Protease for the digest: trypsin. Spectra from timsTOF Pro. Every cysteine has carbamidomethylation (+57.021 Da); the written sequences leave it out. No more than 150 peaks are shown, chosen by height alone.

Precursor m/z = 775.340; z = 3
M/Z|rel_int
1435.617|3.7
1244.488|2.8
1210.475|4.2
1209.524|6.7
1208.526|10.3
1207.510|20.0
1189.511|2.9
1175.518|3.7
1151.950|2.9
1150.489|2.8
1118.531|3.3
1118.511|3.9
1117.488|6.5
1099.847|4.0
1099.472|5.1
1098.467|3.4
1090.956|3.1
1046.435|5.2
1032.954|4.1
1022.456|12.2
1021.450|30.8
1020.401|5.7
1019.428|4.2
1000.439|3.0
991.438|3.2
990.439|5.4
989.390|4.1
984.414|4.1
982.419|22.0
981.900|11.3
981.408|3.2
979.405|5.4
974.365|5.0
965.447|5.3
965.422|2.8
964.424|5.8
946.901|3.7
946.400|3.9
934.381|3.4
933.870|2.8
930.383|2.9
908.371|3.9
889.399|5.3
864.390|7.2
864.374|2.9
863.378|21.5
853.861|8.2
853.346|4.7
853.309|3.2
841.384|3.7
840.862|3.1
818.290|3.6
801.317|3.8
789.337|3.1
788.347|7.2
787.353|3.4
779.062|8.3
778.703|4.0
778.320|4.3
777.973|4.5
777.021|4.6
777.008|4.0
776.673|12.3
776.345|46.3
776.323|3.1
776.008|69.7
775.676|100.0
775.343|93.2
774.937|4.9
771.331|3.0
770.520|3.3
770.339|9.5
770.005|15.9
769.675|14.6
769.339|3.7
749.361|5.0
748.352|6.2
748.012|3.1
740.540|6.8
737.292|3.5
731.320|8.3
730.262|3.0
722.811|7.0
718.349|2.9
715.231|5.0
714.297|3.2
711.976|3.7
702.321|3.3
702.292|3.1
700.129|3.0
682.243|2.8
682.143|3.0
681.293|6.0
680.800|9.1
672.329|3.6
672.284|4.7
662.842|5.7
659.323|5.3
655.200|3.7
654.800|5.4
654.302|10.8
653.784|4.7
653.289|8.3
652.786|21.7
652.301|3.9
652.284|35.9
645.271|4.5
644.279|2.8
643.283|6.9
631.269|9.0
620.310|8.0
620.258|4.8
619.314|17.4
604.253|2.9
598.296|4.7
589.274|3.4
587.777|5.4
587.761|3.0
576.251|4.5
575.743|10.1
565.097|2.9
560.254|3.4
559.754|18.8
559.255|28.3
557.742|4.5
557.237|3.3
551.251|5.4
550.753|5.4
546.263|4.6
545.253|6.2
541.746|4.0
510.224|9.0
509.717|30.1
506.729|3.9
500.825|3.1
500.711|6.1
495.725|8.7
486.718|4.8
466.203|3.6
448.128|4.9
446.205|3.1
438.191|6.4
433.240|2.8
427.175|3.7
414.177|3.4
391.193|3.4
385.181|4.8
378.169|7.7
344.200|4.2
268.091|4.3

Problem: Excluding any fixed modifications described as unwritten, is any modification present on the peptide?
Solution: No reportable modification.

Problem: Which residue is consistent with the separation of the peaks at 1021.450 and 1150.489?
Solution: Gap 129.039: glutamate (E), residue mass 129.043.

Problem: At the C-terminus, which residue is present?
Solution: K, lysine.

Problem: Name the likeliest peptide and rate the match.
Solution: {"KRDEDSGTEVGEGTDEWAQSK": "99%"}

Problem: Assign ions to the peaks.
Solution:
m/z 433.240: y4+
m/z 619.314: y5+
m/z 748.352: y6+
m/z 863.378: y7+
m/z 964.424: y8+
m/z 1021.450: y9+
m/z 1150.489: y10+
m/z 575.743: y10++
m/z 1207.510: y11+
m/z 604.253: y11++
m/z 1435.617: y13+
m/z 840.862: y16++
m/z 1020.401: y19++
m/z 1098.467: y20++
m/z 731.320: b6+
m/z 788.347: b7+
m/z 889.399: b8+
m/z 509.717: b9++
m/z 1117.488: b10+
m/z 559.255: b10++
m/z 587.777: b11++
m/z 652.284: b12++
m/z 680.800: b13++
m/z 853.346: b16++
m/z 946.400: b17++
m/z 981.900: b18++
m/z 1189.511: y11-H2O+
m/z 645.271: y12-NH3++
m/z 714.297: b6-NH3+
m/z 771.331: b7-NH3+
m/z 1000.439: b9-H2O+
m/z 500.711: b9-H2O++
m/z 1099.472: b10-H2O+
m/z 550.753: b10-NH3++
m/z 643.283: b12-H2O++
m/z 672.284: b13-NH3++
m/z 722.811: b14-NH3++
m/z 769.339: precursor-H2O+++
m/z 769.675: precursor-NH3+++
m/z 775.343: precursor+++
m/z 551.251: b10-NH3++ 13C
m/z 559.754: b10++ 13C
m/z 560.254: b10++ 13C2
m/z 652.786: b12++ 13C
m/z 653.289: b12++ 13C2
m/z 749.361: y6+ 13C
m/z 770.005: precursor-NH3+++ 13C
m/z 770.339: precursor-NH3+++ 13C2
m/z 775.676: precursor+++ 13C
m/z 776.008: precursor+++ 13C2
m/z 776.345: precursor+++ 13C3
m/z 864.374: y7+ 13C
m/z 946.901: b17++ 13C
m/z 965.422: y8+ 13C
m/z 1022.456: y9+ 13C

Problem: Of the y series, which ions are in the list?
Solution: y4, y5, y6, y7, y8, y9, y10, y11, y13, y16, y19 and y20.